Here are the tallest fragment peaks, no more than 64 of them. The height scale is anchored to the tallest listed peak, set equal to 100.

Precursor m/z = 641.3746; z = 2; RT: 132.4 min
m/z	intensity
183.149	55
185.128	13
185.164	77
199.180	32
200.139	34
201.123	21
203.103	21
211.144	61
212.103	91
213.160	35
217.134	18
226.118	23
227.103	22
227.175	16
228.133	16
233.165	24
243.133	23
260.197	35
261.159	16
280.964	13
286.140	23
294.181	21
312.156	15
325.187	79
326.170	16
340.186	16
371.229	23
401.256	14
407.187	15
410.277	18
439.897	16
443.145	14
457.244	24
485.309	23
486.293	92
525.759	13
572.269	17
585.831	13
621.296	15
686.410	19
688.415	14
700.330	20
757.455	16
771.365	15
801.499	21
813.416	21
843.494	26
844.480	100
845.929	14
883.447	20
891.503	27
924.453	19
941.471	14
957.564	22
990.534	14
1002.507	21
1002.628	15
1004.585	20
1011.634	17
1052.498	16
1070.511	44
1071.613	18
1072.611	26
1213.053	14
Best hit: LPNISASIPQ[Deamidated]LK
ID confidence: 98%
Monoisotopic mass: 1280.7340 Da
Error: +0.5 ppm
Bond coverage: 6 of 11
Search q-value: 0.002
Protein: Isocitrate dehydrogenase [NADP] (icd, Q8KFH5)
Location: 84-95
Organism: Chlorobaculum tepidum
Annotation: 183.149 a2, 211.144 b2, 260.197 y2, 325.187 b3, 340.186 int IPQ[Deamidated], 371.229 y3-H2O, 486.293 y4, 686.410 y6, 844.480 y8, 957.564 y9, 1071.613 y10

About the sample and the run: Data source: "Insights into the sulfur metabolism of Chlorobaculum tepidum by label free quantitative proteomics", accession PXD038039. Material from Chlorobaculum tepidum TLS was analysed. The sample: material: whole cell lysate; time: 40 hours post incubation. Proteins were digested with trypsin. Fragmentation used: HCD.